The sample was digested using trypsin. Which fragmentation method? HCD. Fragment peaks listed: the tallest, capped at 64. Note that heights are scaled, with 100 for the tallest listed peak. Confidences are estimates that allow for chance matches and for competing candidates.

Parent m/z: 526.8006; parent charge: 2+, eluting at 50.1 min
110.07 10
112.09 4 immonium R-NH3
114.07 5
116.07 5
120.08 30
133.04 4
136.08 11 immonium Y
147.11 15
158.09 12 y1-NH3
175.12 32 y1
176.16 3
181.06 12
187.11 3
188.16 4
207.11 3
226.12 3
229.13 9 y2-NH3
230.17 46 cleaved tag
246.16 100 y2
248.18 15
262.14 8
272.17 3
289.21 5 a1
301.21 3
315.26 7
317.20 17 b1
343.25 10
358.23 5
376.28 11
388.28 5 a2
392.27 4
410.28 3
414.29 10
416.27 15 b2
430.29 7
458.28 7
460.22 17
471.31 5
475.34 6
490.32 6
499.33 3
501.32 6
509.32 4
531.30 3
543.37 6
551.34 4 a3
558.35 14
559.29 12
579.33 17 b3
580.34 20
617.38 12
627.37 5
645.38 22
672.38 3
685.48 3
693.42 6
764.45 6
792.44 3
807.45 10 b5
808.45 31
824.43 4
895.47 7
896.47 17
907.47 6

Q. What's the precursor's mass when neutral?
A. Neutral mass = 2 × (m/z − 1.00728) = 1051.587 Da.

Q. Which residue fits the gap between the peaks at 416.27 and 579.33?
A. It works out to 163.06, which fits tyrosine (Y) (residue mass 163.06).

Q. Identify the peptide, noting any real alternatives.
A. {"(+229.16)-SVYIDAR": "95%"}